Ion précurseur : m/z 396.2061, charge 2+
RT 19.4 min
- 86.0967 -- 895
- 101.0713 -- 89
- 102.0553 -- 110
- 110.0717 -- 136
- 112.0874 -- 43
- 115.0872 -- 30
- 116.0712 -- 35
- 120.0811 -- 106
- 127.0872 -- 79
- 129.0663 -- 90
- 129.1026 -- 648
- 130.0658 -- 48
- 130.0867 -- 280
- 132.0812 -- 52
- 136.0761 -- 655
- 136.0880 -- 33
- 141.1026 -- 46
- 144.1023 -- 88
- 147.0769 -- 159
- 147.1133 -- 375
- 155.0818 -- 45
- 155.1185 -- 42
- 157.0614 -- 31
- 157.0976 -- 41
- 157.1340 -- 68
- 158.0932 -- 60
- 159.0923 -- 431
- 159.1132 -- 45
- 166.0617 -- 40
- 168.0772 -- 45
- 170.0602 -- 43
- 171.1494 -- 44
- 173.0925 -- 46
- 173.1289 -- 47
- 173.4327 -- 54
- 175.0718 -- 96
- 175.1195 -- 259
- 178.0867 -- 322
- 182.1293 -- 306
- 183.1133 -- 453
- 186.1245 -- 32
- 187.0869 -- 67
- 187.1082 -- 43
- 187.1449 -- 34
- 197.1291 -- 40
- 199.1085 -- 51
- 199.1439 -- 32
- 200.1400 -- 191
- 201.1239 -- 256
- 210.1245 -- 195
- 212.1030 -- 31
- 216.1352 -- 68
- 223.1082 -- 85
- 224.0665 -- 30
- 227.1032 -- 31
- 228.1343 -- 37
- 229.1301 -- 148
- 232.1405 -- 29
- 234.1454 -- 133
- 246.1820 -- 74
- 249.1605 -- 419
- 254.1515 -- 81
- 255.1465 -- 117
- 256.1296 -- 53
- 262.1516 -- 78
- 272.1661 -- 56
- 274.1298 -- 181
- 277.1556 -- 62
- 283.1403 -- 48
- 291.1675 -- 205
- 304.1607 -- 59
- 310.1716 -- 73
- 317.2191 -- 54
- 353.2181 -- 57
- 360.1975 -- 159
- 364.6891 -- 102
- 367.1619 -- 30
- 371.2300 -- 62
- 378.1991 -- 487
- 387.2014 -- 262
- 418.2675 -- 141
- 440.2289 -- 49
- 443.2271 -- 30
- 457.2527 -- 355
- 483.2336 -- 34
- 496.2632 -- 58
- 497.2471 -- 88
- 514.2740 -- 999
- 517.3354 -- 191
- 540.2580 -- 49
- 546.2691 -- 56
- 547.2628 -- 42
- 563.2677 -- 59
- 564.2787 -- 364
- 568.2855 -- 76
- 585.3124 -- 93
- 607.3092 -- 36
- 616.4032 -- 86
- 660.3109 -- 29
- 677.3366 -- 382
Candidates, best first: {"QVWSGSK": "99%"}
Chemical formula: C35H54N10O11; Theoretical neutral mass: 790.3974 Da; Mass error: +0.4 ppm; Explained intensity: 28%; Backbone bonds with an ion: 5 of 6; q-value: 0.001; Species: Mus musculus; Residues whose order the peaks leave open: Q1-V2
Assignments: a(1) = 101.07; y(1)-H2O = 129.10; y(1)-NH3 = 130.09; y(1) = 147.11; imm W = 159.09; a(2) = 200.14; b(2)-H2O = 210.12; y(2)-H2O = 216.14; b(2) = 228.13; y(2) = 234.15; y(3) = 291.17; y(4) = 378.20; precursor-H2O++ = 387.20; b(4)-H2O = 483.23; b(5)-H2O = 540.26; y(5)-H2O = 546.27; y(5)-H2O isotope = 547.26; y(5) = 564.28
Probably mixed in: IYGPGAGR (2+, m/z 395.71): y(1) = 175.12; y(2) = 232.14; b(2) = 277.16; y(4) = 360.20; y(5) = 457.25; y(6) = 514.27; y(7) = 677.34

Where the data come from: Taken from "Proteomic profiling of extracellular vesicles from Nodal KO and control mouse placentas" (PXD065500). Derived from Mus musculus. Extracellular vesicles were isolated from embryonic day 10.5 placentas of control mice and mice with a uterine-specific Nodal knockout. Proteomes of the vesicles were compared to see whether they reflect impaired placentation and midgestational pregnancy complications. Recorded for this sample: material: placental extracellular vesicles; time: embryonic day 10.5; extract: size exclusion chromatography EVs, gel band. Digestion was done with trypsin. Instrument = Orbitrap Fusion.